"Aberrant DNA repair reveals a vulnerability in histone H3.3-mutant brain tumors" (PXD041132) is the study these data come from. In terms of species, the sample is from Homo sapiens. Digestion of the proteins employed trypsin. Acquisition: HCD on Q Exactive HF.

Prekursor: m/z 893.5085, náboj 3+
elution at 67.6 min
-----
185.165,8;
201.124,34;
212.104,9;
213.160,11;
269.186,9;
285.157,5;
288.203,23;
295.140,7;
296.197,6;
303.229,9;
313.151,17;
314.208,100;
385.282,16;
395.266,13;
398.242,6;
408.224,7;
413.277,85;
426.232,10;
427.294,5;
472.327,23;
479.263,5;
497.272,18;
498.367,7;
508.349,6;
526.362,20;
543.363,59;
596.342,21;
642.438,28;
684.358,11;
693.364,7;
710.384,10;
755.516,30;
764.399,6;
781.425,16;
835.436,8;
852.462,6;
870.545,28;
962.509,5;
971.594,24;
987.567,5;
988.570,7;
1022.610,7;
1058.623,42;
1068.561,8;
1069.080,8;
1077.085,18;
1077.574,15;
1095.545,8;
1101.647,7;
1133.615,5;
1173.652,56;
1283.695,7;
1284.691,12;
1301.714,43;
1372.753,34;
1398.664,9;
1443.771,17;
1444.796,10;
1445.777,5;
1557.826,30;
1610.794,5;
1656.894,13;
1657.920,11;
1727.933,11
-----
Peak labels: {"y2": 288.20, "y3": 472.33, "y4": 543.36, "y5": 642.44, "y6": 755.52, "y7": 870.55, "y8": 971.59, "y9": 1058.62, "y10": 1173.65, "y11": 1301.71, "y12": 1372.75, "y14": 1557.83, "y15": 1656.89, "y16": 1727.93, "y20^2": 1077.09, "b2": 201.12, "b3": 314.21, "b4": 413.28, "b5": 526.36, "y11-H2O": 1283.70, "y11-NH3": 1284.69, "b3-H2O": 296.20, "b4-H2O": 395.27, "b5-H2O": 508.35, "a4": 385.28, "a5": 498.37, "int LV-CO": 185.17, "int PN": 212.10, "int LV": 213.16, "int AVN": 285.16, "int PNT-H2O": 295.14, "int PNT": 313.15, "int LAVN": 398.24, "int PNTLA": 497.27, "int PNTLAV": 596.34}
Best match: SLLVIPNTLAVNAAQDSTDLVAK[+56.0262]LR (strong)
Modified residues: propionylation on K23
Molecular formula: C118H204N32O38
Calculated mass: 2677.5014 Da
Mass error: +0.8 ppm
Matched intensity: 78%
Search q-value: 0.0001
Protein match: T-complex protein 1 subunit alpha (TCP1, P17987)
Position in protein: 444-468
Measured neutral mass: 2677.504 Da
Order not fixed by the main ion series: S1-L2, P6-L9, N12-A13, L24-R25